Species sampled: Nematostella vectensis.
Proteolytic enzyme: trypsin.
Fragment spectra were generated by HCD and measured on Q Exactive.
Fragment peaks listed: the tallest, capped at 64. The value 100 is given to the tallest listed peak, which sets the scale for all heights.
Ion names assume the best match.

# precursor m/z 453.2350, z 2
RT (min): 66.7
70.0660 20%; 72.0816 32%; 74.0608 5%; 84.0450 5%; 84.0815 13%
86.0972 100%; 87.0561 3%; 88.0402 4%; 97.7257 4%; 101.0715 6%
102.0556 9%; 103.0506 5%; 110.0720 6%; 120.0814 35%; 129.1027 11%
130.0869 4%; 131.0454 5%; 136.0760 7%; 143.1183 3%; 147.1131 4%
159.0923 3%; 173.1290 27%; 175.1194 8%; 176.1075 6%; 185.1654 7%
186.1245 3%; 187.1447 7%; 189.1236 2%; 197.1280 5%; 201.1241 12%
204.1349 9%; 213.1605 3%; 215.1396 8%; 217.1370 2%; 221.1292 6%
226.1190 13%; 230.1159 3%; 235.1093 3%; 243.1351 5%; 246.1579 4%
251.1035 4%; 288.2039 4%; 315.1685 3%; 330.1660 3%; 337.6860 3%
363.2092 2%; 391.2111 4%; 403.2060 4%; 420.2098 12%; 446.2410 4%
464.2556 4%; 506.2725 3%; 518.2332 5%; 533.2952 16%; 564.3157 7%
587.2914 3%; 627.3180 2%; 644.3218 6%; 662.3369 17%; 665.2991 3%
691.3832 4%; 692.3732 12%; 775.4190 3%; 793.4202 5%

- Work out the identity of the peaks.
  147.1131 [y1+], 204.1349 [y2+], 420.2098 [y4+], 533.2952 [y5+], 662.3369 [y6+], 775.4190 [y7+], 131.0454 [b1+], 129.1027 [y1-H2O+], 130.0869 [y1-NH3+], 186.1245 [y2-H2O+], 315.1685 [y3-H2O+], 644.3218 [y6-H2O+], 226.1190 [b2-H2O+], 103.0506 [a1+], 330.1660 [EIS internal], 84.0450 [imm. E-H2O], 84.0815 [imm. K-NH3], 86.0972 [imm. L/I], 102.0556 [imm. E]

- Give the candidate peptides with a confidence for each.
  (carb)-SLEISEGK
Certainty: probable, 90%
Next best: none found

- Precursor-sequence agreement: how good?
  Error +5.8 ppm vs. calculated m/z 453.2324.

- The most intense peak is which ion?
  m/z 86.0972, ion imm. L/I, the immonium ion of leucine or isoleucine.

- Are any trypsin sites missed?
  No.